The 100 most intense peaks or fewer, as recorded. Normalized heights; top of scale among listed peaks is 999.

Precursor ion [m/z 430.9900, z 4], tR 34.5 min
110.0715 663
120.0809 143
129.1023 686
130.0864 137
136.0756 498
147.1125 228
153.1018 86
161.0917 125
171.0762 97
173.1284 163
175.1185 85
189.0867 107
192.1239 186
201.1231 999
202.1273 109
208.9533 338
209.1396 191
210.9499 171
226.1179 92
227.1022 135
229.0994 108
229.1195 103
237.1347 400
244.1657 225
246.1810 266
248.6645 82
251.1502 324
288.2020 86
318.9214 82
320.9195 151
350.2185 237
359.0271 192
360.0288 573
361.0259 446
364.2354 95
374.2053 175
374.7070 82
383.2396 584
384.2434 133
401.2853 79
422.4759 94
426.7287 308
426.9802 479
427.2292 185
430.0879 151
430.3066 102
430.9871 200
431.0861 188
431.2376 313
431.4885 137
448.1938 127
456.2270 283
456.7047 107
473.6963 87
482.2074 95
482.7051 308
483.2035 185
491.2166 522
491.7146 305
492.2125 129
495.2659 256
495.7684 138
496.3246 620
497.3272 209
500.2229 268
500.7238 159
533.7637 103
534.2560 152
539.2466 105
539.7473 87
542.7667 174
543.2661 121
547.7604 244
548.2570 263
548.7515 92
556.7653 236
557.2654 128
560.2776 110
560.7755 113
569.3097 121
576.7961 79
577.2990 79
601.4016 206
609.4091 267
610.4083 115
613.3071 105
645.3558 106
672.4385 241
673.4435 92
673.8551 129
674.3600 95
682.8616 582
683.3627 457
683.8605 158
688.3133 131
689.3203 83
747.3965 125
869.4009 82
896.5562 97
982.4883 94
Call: KDLSEDHSSLLLHVK [0.90]
Modified residues: none | Chemical formula: C75H125N21O25 | Theoretical neutral mass: 1719.9155 Da | Precursor error: +8.9 ppm | Share of listed intensity explained: 51% | Protein's organism: Homo sapiens | Residues whose order the peaks leave open: K1-L3, S4-D6
What each peak is: 110.0715 = imm(H) | 129.1023 = y1-H2O+ | 130.0864 = y1-NH3+ | 147.1125 = y1+ | 192.1239 = y3++ | 226.1179 = b2-H2O+ | 227.1022 = b2-NH3+ | 246.1810 = y2+ | 248.6645 = y4++ | 350.2185 = internal LHV | 364.2354 = internal LLH | 383.2396 = y3+ | 384.2434 = y3+ isotope | 426.7287 = prec-NH3++++ | 426.9802 = prec-NH3++++ isotope | 427.2292 = prec-NH3++++ 2nd isotope | 430.9871 = prec++++ | 431.2376 = prec++++ isotope | 431.4885 = prec++++ 2nd isotope | 448.1938 = b8-NH3++ | 456.7047 = b8++ | 491.2166 = b9-H2O++ | 491.7146 = b9-H2O++ isotope | 492.2125 = b9-H2O++ 2nd isotope | 496.3246 = y4+ | 497.3272 = y4+ isotope | 500.2229 = b9++ | 500.7238 = b9++ isotope | 547.7604 = b10-H2O++ | 548.2570 = b10-NH3++ | 556.7653 = b10++ | 557.2654 = b10++ isotope | 609.4091 = y5+ | 610.4083 = y5+ isotope | 613.3071 = b11++ | 673.8551 = y12-H2O++ | 674.3600 = y12-H2O++ isotope | 682.8616 = y12++ | 683.3627 = y12++ isotope | 683.8605 = y12++ 2nd isotope | 688.3133 = b6+ | 689.3203 = b6+ isotope | 896.5562 = y8+

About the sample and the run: The sample was sourced from Homo sapiens. Peptides were fragmented with HCD.